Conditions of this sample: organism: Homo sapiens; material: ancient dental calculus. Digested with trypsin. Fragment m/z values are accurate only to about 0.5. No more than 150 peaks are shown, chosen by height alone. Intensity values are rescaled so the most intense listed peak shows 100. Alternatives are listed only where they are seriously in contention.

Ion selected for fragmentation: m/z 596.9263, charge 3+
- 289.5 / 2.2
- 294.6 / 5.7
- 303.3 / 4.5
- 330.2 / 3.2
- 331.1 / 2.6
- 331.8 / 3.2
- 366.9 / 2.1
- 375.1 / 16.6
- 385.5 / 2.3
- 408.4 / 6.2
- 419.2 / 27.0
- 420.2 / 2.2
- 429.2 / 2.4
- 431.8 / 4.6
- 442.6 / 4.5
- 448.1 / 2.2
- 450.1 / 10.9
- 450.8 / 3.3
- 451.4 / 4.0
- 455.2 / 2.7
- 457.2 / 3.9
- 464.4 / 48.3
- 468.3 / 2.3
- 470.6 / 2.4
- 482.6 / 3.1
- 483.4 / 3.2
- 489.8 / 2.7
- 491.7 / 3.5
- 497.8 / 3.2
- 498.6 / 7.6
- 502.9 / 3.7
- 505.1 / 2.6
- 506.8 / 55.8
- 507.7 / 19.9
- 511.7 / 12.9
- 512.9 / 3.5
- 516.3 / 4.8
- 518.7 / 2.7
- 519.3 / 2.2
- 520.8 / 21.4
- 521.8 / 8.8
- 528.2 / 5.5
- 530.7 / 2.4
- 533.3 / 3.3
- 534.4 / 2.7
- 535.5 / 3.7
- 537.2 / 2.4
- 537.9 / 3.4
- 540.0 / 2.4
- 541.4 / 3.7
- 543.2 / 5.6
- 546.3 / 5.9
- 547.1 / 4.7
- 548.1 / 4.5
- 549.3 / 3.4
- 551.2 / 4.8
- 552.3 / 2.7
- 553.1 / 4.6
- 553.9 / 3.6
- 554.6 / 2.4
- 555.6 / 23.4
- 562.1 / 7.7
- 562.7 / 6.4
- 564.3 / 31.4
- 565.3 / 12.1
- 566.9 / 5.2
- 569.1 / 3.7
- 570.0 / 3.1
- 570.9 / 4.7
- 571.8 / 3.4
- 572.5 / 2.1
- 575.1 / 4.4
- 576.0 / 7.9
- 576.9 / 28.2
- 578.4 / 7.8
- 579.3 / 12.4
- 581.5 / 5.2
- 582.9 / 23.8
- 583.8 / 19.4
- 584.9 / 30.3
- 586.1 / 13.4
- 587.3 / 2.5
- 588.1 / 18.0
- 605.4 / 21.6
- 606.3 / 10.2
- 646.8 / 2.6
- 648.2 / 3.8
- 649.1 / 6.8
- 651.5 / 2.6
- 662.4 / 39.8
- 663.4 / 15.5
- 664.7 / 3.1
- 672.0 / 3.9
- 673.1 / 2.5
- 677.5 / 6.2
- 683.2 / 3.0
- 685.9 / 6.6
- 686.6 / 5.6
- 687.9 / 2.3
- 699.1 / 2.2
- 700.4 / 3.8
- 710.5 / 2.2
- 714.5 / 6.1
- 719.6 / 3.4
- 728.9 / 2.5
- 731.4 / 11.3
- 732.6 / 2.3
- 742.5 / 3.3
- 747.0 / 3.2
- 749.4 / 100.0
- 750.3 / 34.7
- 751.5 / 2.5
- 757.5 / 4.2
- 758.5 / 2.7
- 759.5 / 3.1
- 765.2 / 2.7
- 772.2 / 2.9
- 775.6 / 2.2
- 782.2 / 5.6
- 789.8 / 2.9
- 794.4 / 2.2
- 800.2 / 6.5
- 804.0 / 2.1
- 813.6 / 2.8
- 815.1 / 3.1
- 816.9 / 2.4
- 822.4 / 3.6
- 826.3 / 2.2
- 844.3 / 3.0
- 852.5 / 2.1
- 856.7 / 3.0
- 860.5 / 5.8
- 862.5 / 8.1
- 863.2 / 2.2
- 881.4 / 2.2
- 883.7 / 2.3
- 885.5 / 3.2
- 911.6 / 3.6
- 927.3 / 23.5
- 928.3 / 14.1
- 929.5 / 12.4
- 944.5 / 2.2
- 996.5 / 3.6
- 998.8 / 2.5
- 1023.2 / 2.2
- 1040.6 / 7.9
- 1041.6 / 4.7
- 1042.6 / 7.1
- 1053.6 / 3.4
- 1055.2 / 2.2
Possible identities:
- C[+45.9877]ASAGTQC[+45.9877]LISGWGNTK, 0.80
- something else, 0.20
Observed mass: 1787.757 Da
Ion assignments: 375.1 -> y7^2; 419.2 -> y4; 420.2 -> y4 M+1; 464.4 -> b9^2; 511.7 -> b10-18^2; 520.8 -> b10^2; 537.2 -> b6; 564.3 -> b11^2; 605.4 -> y5; 606.3 -> y5 M+1; 662.4 -> y6; 663.4 -> y6 M+1; 731.4 -> y7-18; 732.6 -> y7-18 M+1; 749.4 -> y7; 750.3 -> y7 M+1; 862.5 -> y8; 927.3 -> b9; 928.3 -> b9 M+1